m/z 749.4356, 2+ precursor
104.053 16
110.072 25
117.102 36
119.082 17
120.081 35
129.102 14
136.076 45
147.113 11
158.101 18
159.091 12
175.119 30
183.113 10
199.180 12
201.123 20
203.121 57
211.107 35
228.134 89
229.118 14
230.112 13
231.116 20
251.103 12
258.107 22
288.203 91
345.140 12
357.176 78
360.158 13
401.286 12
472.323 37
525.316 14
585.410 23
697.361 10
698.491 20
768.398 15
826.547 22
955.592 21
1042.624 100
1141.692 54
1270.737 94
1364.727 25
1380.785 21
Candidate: VQEVSEQLIALLR, 99%
PTMs: none
Formula: C66H116N18O21
Theoretical neutral mass: 1496.8562 Da
Backbone bonds with an ion: 11 of 12
Protein's organism: Nematostella vectensis
Stretches of unproven order: V1-Q2
Peak identities: y1 175.119 | int. EV-CO 201.123 | b2-NH3 211.107 | b2 228.134 | int. EV 229.118 | int. QE-CO 230.112 | int. QE 258.107 | y2 288.203 | int. SEQ 345.140 | b3 357.176 | y3 401.286 | y4 472.323 | y5 585.410 | y6 698.491 | y7 826.547 | y8 955.592 | y9 1042.624 | y10 1141.692 | y11 1270.737 | y12-H2O 1380.785

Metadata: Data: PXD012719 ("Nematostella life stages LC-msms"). Species of origin: Nematostella vectensis. Digestion of the proteins employed trypsin. Analysis was carried out on Q Exactive. The software merged each recognised isotope cluster into one peak at charge 1.